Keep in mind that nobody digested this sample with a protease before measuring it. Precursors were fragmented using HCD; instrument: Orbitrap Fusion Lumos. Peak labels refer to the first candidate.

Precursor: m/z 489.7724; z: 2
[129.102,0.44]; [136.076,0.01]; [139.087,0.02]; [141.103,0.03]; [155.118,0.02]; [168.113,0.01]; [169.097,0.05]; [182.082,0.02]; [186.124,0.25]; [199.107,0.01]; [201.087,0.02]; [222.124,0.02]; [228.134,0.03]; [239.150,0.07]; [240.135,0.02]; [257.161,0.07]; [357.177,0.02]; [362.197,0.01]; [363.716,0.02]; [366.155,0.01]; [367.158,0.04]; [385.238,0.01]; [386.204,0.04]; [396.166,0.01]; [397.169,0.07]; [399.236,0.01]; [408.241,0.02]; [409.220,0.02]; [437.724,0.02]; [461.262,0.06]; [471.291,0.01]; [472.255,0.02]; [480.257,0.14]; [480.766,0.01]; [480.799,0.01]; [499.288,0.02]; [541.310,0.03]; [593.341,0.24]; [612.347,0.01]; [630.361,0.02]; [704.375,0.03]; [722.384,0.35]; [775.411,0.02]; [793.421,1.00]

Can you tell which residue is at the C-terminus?
That is tyrosine (Y).

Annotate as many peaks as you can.
136.08 [immonium Y], 168.11 [b2-H2O], 169.10 [b2-NH3], 182.08 [y1], 186.12 [b2], 201.09 [internal AE], 239.15 [b3-H2O], 240.14 [b3-NH3], 257.16 [b3], 363.72 [b7++], 386.20 [b4], 399.24 [b8++], 409.22 [y3], 461.26 [y8++], 471.29 [a5], 480.26 [y4], 480.77 [prec-H2O++], 499.29 [b5], 593.34 [y5], 704.38 [y6-H2O], 722.38 [y6], 775.41 [y7-H2O], 793.42 [y7]

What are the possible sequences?
GKAEIARAY
Conf.: 0.99
Alternatives: none found

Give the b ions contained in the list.
b2, b3, b4, b5, b7 and b8.

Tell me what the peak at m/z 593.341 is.
m/z 593.341 corresponds to y5, i.e. the last 5 residues (IARAY), charge 1+.

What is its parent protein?
DnaJ homolog subfamily C member 25 (DNAJC25, Q9H1X3), residues 61 to 69.